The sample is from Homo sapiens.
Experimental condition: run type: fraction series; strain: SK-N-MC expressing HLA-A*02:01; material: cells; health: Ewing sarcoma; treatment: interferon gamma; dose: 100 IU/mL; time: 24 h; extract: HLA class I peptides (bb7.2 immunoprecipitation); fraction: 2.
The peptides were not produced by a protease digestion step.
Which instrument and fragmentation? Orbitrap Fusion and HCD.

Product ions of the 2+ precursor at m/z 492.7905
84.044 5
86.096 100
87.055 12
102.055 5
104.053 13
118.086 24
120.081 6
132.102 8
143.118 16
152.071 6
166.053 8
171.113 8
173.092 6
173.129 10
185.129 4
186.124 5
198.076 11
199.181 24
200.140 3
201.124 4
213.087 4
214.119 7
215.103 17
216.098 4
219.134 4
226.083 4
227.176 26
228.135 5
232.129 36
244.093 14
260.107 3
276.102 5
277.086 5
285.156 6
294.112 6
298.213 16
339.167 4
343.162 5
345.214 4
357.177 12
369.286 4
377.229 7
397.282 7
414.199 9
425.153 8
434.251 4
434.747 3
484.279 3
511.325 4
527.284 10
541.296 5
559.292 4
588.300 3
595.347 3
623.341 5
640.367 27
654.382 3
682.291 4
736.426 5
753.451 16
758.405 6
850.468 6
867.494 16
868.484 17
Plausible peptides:
* ILAVNEINV: 99%
Chemical formula: C44H77N11O14 | Precursor error: +1.3 ppm | Cleavages seen: 7 of 8 | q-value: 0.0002 | Source protein: Regulator of G-protein signaling 12 (RGS12, O14924) | Residues: 64-72 | Precursor neutral mass: 983.566 Da | Residues whose order the peaks leave open: none
Assigned peaks: immonium L/I at 86.096; y2 at 232.129; b6 at 640.367; b2 at 227.176; a2 at 199.181; y1 at 118.086; y2-NH3 at 215.103; b7 at 753.451; b8 at 867.494; internal AV-CO at 143.118; b3 at 298.213; internal NE at 244.093; immonium N at 87.055; internal NEI at 357.177; internal AVNE at 414.199; internal AV at 171.113; b4 at 397.282; y2-H2O at 214.119; internal AVN at 285.156; b8-NH3 at 850.468; y7 at 758.405; internal IN at 228.135; immonium E at 102.055; b7-NH3 at 736.426; immonium E-H2O at 84.044; b6-NH3 at 623.341; internal VNE at 343.162; internal NE-H2O at 226.083; b5 at 511.325; a4 at 369.286; internal NEI-H2O at 339.167; internal LA at 185.129; internal NE-CO at 216.098; y3 at 345.214; y5 at 588.300; p-NH3^2+ at 484.279; internal IN-CO at 200.140